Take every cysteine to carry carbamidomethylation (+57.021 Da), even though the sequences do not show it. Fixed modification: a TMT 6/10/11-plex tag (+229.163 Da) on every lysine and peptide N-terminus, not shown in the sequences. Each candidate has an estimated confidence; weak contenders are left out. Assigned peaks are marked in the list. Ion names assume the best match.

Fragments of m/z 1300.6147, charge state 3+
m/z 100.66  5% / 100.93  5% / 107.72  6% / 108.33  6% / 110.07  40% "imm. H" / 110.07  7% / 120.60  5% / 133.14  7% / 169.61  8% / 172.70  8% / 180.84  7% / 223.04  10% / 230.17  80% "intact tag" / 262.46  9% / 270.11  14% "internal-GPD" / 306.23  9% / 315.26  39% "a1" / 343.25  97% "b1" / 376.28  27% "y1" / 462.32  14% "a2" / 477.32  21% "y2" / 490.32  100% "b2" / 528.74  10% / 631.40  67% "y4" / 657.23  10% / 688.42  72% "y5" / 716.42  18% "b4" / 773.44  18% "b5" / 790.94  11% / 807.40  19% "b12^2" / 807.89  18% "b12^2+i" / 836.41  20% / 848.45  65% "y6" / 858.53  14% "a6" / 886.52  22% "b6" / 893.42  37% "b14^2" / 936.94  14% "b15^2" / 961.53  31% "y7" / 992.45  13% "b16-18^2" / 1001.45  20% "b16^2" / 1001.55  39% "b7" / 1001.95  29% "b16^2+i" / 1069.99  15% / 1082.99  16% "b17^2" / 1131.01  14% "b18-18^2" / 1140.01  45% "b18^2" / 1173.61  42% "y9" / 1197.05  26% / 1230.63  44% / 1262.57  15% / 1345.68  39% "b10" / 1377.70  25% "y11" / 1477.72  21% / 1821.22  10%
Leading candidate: LFPEGLDQTDMHGDSEYNIMFGPDICGPGTK
Assignment confidence: 0.99
Other possibilities: n/a
Molecular formula: C165[13C]8H261N39[15N]2O55S3; Calculated mass: 3898.8258 Da; Mass error: -0.9 ppm; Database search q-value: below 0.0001; From protein: Calreticulin (CALR, A0ABI8ARZ6); Observed mass: 3898.822 Da; Order taken from the database: P3-E4, Q8-D10, M11-H12, G13-D14, I19-M20, F21-G22, P23-D24, P28-G29

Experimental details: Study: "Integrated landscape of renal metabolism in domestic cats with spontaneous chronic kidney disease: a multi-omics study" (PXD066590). Origin (species): Felis catus. Recorded for this sample: material: kidney cortex. Protease for the digest: trypsin. Instrument | Orbitrap Fusion Lumos.